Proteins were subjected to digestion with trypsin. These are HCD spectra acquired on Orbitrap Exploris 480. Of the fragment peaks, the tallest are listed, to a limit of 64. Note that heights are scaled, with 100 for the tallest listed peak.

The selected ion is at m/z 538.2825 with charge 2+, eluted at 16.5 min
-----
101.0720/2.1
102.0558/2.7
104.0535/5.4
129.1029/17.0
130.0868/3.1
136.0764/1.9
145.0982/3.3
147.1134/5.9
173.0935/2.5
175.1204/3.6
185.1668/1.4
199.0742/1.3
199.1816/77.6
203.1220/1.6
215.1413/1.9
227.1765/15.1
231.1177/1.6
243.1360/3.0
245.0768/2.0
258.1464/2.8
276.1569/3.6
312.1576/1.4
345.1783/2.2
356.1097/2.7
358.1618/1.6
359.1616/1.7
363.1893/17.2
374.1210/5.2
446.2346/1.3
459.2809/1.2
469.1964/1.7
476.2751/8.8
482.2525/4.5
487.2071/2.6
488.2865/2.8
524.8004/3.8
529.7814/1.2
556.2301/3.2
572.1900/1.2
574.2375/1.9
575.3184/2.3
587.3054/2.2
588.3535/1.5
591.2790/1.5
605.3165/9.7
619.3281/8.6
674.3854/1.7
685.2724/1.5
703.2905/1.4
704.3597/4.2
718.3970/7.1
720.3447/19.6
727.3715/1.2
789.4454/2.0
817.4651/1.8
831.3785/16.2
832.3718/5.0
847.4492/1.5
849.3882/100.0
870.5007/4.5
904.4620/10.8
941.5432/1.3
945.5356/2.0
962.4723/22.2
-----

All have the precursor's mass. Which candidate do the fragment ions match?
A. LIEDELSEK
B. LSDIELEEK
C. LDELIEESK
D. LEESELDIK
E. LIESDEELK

A = LIEDELSEK. Count of matched b and y ions: 9 for A, 3 for B, 7 for C, 3 for D and 5 for E.

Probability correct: 0.99
Peak assignments:
* 102.06 = imm(E)
* 129.10 = y(1)-H2O+
* 130.09 = y(1)-NH3+
* 147.11 = y(1)+
* 199.18 = a(2)+
* 215.14 = int. IE-CO
* 227.18 = b(2)+
* 243.14 = int. IE
* 245.08 = int. ED
* 258.15 = y(2)-H2O+
* 276.16 = y(2)+
* 345.18 = y(3)-H2O+
* 356.11 = int. EDE-H2O
* 358.16 = int. IED
* 363.19 = y(3)+
* 374.12 = int. EDE
* 476.28 = y(4)+
* 487.21 = int. IEDE
* 587.31 = y(5)-H2O+
* 605.32 = y(5)+
* 720.34 = y(6)+
* 831.38 = y(7)-H2O+
* 849.39 = y(7)+
* 962.47 = y(8)+
Probable co-eluting peptide: ATGEVMALER (2+, m/z 538.78): b(2)+ 173.09, y(1)+ 175.12, y(4)+ 488.29, y(5)+ 619.33, y(6)+ 718.40, y(8)+ 904.46